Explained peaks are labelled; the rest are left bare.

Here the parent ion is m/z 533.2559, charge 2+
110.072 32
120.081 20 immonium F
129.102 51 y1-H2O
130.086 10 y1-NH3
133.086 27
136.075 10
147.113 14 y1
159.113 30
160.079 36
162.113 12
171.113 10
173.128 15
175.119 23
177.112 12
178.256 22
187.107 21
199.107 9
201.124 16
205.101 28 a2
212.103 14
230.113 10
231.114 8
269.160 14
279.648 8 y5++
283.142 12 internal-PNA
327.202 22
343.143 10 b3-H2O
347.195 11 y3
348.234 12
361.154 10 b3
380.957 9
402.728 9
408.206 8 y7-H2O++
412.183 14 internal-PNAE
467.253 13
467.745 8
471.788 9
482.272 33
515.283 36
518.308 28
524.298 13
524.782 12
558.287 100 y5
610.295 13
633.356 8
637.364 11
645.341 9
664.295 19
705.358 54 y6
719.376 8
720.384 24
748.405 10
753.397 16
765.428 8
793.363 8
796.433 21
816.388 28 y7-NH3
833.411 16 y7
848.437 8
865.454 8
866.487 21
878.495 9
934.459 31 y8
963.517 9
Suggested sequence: MTQFPNAEK - near certain
Formula: C46H72N12O15S
Monoisotopic mass: 1064.4961 Da
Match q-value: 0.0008
Taxon: Homo sapiens
Observed mass: 1064.497 Da
Residues whose order the peaks leave open: P5-N6, A7-E8

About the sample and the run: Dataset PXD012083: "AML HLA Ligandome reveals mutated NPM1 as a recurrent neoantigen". organism=Homo sapiens. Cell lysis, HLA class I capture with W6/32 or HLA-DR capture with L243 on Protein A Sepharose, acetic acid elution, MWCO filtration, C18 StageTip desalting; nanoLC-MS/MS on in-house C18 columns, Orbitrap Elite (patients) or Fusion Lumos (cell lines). Experimental condition: clinical group: acute myeloid leukemia; extract: HLA-bound peptides (immunoprecipitation). The peptides under study were measured in the absence of a protease digestion step. The spectra were recorded with HCD fragmentation.